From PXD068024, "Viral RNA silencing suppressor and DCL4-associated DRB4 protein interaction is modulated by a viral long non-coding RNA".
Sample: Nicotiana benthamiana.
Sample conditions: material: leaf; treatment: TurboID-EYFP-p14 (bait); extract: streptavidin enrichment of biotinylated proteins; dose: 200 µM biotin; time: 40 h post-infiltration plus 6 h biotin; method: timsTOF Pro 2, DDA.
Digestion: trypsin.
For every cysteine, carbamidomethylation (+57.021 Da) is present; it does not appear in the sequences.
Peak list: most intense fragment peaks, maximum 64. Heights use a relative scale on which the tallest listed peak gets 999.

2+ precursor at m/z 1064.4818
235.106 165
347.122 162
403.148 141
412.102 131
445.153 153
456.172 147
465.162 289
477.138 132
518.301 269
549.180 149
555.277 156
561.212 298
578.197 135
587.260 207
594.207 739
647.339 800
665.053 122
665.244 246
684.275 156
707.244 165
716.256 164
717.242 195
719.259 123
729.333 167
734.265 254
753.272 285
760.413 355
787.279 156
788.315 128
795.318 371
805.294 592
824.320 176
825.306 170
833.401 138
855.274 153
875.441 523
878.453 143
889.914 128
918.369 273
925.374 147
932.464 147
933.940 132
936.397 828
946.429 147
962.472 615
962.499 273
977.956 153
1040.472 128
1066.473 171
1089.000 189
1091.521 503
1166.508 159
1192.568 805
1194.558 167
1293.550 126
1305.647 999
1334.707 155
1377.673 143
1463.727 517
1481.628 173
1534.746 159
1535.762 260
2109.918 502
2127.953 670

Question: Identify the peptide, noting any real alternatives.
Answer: DFSDEASALTESDIEETLR (very high)

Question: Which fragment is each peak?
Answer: y11 1305.647, b9 936.397, y10 1192.568, y5 647.339, b5 594.207, p 2127.953, y8 962.472, b8-H2O 805.294, y7 875.441, y13 1463.727, y9 1091.521, y6 760.413, b4 465.162, b9-H2O 918.369, y4 518.301, y14 isotope 1535.762, b7-H2O 734.265, b6 665.244, b14 1481.628, a2 235.106, b11 1166.508, y14 1534.746, SDEA internal 403.148, y16^2 889.914

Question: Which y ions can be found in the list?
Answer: y4, y5, y6, y7, y8, y9, y10, y11, y13, y14 and y16.